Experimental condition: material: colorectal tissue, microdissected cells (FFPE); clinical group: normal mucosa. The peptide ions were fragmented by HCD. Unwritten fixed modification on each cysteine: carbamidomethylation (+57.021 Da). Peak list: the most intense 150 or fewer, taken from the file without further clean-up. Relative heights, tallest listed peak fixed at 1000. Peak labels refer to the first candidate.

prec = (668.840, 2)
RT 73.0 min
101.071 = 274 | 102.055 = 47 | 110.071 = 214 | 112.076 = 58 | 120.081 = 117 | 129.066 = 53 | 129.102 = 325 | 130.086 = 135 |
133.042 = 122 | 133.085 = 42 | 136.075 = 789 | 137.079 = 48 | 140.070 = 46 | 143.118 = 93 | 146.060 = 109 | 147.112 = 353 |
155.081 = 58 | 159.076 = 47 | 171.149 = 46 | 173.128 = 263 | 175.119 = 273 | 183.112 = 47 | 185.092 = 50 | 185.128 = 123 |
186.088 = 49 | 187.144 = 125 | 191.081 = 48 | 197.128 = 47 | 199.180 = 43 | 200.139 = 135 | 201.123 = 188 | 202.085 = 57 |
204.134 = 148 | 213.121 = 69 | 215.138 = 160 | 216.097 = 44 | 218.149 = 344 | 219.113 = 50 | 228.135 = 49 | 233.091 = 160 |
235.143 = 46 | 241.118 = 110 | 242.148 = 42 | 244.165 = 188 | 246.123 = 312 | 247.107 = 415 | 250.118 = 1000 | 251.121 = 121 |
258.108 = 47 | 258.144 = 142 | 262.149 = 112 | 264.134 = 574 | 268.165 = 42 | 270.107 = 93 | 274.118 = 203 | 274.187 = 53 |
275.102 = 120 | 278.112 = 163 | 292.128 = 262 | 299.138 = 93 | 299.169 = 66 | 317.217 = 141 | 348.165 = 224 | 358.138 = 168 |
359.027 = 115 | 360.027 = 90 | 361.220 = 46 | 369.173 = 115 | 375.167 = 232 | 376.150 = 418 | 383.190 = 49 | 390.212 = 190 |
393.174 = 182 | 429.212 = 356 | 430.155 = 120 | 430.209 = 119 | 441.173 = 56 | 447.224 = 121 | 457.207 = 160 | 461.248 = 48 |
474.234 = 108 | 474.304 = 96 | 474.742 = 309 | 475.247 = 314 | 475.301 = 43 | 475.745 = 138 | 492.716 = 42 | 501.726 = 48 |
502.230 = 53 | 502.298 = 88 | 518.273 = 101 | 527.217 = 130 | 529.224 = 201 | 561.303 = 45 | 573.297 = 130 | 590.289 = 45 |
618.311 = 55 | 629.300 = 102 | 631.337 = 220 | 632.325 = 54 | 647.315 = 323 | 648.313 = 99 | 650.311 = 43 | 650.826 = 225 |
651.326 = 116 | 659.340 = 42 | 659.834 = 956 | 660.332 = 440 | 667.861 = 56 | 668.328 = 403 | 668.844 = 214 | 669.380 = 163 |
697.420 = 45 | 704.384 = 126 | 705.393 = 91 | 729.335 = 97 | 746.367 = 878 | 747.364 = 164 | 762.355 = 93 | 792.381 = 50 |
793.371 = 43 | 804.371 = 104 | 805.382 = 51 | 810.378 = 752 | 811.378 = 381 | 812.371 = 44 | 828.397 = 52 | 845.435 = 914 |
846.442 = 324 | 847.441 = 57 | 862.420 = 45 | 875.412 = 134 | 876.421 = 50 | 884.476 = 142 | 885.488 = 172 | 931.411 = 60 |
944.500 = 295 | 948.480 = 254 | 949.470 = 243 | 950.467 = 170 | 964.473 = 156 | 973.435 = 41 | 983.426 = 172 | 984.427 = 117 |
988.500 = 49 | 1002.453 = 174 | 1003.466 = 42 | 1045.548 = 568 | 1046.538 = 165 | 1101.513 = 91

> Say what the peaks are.
a1 (101.071); immonium E (102.055); y1-H2O (129.102); y1-NH3 (130.086); immonium Y (136.075); immonium Y M+1 (137.079); y1 (147.112); int(NA) (186.088); y2-H2O (200.139); y2-NH3 (201.123); y2 (218.149); int(AVA) (242.148); a2 (264.134); b2-H2O (274.118); b2-NH3 (275.102); b2 (292.128); y3 (317.217); b3-H2O (375.167); b3-NH3 (376.150); b3 (393.174); int(DENA) (430.155); b4-H2O (474.234); y5 (502.298); b5-H2O (573.297); y6 (631.337); precursor-H2O(2+) (659.834); precursor-H2O(2+) M+1 (660.332); y7-NH3 (729.335); y7 (746.367); y7 M+1 (747.364); y8 (845.435); y8 M+1 (846.442); y8 M+2 (847.441); b8-H2O (931.411); y9 (944.500); b9-H2O (1002.453); y10 (1045.548); b10-H2O (1101.513)

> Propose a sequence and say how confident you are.
QYTVVDENAVAK - very high